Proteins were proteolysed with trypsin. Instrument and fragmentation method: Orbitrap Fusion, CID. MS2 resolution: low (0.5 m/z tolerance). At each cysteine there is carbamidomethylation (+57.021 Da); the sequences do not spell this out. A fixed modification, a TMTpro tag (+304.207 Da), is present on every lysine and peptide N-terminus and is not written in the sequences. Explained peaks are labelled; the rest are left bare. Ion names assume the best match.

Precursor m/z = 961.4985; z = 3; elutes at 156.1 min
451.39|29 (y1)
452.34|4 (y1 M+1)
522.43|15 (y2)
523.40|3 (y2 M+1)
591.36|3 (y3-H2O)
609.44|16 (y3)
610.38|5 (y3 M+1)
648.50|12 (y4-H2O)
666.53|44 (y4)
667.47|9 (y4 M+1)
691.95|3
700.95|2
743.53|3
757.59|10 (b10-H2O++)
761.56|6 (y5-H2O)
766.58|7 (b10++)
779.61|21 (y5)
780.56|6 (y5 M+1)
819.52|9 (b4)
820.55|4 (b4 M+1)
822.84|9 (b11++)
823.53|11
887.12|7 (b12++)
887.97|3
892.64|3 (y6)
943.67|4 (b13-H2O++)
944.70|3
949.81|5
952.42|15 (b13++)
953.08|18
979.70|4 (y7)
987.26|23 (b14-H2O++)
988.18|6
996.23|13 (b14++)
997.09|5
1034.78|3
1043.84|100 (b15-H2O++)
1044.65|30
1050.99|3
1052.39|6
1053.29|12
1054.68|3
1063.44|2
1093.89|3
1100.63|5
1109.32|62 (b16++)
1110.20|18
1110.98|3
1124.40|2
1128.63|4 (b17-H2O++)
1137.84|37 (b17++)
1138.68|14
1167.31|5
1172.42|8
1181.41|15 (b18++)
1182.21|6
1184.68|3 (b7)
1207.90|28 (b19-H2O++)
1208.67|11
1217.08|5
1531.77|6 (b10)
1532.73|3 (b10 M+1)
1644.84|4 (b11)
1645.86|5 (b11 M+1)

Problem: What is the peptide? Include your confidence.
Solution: DNWVSFMDTMLQMSILGSAK, confident

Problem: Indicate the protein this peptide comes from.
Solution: Fatty acid synthase (FASN, P49327), residues 1024 to 1043.